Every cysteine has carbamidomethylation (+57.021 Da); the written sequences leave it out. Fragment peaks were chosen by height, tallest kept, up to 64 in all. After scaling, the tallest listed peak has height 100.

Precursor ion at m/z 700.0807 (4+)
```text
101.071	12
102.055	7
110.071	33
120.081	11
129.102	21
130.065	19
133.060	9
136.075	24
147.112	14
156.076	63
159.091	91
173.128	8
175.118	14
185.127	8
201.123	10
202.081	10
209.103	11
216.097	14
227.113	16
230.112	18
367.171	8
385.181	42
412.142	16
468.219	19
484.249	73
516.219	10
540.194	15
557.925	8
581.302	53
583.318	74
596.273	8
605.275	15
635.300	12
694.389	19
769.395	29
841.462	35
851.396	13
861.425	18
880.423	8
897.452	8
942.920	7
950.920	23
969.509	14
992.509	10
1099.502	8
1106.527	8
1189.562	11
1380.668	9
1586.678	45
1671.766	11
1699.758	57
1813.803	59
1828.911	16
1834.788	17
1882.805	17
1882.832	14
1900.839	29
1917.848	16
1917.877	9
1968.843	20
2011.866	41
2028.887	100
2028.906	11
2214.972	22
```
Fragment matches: 175.118 [y1 +R], 2028.887 [y18], 201.123 [b2 +SL], 2011.866 [y18-17], 173.128 [a2], 102.055 [Imm-E], 120.081 [Imm-F]
Peptide call: SLGTPTVICTPTEESVFFPGNGESDR
Match confidence: 0.60
Other contenders: none of these, 0.40

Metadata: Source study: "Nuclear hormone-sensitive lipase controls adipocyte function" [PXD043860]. The specimen is from Homo sapiens. Peptides were produced with trypsin as the protease. Instrument of acquisition: Q Exactive. Fragment m/z values are singly charged equivalents where a charge could be assigned, and as recorded otherwise.